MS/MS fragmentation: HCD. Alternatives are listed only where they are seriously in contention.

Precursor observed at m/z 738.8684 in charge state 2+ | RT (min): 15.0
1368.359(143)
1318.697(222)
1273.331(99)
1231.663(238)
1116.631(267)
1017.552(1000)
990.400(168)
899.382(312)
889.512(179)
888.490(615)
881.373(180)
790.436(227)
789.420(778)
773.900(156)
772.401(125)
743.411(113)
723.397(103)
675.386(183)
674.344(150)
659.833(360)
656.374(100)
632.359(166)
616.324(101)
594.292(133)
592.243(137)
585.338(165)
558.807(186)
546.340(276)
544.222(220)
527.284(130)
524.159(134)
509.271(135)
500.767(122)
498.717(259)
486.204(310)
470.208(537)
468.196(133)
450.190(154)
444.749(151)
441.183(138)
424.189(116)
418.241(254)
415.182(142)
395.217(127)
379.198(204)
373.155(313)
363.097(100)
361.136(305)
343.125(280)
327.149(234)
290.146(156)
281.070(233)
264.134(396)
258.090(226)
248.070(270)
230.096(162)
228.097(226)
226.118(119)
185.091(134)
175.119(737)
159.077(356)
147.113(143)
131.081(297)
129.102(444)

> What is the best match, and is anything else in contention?
  GTSDVEVNEKKDR - 0.99

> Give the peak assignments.
175.119: y1
290.146: y2
418.241: y3
546.340: y4
675.386: y5
789.420: y6
395.217: y6(2+)
888.490: y7
444.749: y7(2+)
509.271: y8(2+)
558.807: y9(2+)
616.324: y10(2+)
659.833: y11(2+)
159.077: b2
361.136: b4
594.292: b11(2+)
772.401: y6-NH3
228.097: b3-H2O
343.125: b4-H2O
131.081: a2

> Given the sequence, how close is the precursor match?
Theoretical m/z = 738.8681, thus error = +0.4 ppm.